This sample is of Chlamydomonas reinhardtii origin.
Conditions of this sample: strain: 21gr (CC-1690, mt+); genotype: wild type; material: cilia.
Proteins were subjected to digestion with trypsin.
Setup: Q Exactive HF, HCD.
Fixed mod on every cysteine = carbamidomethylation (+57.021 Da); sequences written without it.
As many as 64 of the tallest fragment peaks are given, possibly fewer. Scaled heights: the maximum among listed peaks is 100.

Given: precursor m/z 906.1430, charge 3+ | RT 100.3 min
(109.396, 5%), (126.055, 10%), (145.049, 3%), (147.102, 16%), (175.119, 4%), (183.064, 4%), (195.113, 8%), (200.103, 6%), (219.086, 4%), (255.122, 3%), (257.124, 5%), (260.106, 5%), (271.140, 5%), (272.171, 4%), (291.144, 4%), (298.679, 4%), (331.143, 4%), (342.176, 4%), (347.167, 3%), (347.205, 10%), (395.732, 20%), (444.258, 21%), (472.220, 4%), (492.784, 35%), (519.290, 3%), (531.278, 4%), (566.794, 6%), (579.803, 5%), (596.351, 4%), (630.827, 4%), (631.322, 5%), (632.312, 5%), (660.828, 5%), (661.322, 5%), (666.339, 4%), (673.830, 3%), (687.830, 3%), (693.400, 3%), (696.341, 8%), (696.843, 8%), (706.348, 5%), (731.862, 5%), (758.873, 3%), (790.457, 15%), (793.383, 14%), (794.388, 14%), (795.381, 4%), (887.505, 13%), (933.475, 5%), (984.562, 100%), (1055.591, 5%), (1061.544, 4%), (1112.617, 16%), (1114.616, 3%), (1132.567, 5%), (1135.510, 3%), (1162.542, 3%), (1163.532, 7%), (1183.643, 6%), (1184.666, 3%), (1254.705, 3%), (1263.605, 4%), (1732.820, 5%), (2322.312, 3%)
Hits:
1) GLLQHQQQQAMGAAAAGAPPPPPAGVPR [very strong, 99%]
Modified residues: none | Molecular formula: C118H190N38O34S | Theoretical neutral mass: 2715.4027 Da | Mass error: +1.6 ppm | Intensity explained: 73% | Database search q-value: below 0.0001 | Protein: VWFA domain-containing protein (CHLRE_08g364300v5, A0A2K3DGS4) | Protein's organism: Chlamydomonas reinhardtii | Precursor neutral mass: 2715.407 Da | Order not fixed by the main ion series: G1-Q8, P23-V26
Identified fragments:
(109.396, 5%) <unknown>, (126.055, 10%) <unknown>, (145.049, 3%) <unknown>, (147.102, 16%) <unknown>, (175.119, 4%) <y1>, (183.064, 4%) <unknown>, (195.113, 8%) <int. PP>, (200.103, 6%) <int. QA>, (219.086, 4%) <unknown>, (255.122, 3%) <unknown>, (257.124, 5%) <int. QQ>, (260.106, 5%) <int. AMG>, (271.140, 5%) <int. GAAA>, (272.171, 4%) <y2>, (291.144, 4%) <unknown>, (298.679, 4%) <y6++>, (331.143, 4%) <int. QAM>, (342.176, 4%) <unknown>, (347.167, 3%) <unknown>, (347.205, 10%) <y7++>, (395.732, 20%) <y8++>, (444.258, 21%) <y9++>, (472.220, 4%) <unknown>, (492.784, 35%) <y10++>, (519.290, 3%) <int. PPPAGV>, (531.278, 4%) <b9++>, (566.794, 6%) <b10++>, (579.803, 5%) <unknown>, (596.351, 4%) <y6>, (630.827, 4%) <unknown>, (631.322, 5%) <unknown>, (632.312, 5%) <b11++>, (660.828, 5%) <b12++>, (661.322, 5%) <unknown>, (666.339, 4%) <unknown>, (673.830, 3%) <unknown>, (687.830, 3%) <b13-NH3++>, (693.400, 3%) <y7>, (696.341, 8%) <b13++>, (696.843, 8%) <b13++ isotope>, (706.348, 5%) <unknown>, (731.862, 5%) <b14++>, (758.873, 3%) <b15-NH3++>, (790.457, 15%) <y8>, (793.383, 14%) <unknown>, (794.388, 14%) <b16-NH3++>, (795.381, 4%) <unknown>, (887.505, 13%) <y9>, (933.475, 5%) <b8>, (984.562, 100%) <y10>, (1055.591, 5%) <y11>, (1061.544, 4%) <b9>, (1112.617, 16%) <y12>, (1114.616, 3%) <unknown>, (1132.567, 5%) <b10>, (1135.510, 3%) <unknown>, (1162.542, 3%) <unknown>, (1163.532, 7%) <unknown>, (1183.643, 6%) <y13>, (1184.666, 3%) <unknown>, (1254.705, 3%) <y14>, (1263.605, 4%) <b11>, (1732.820, 5%) <unknown>, (2322.312, 3%) <unknown>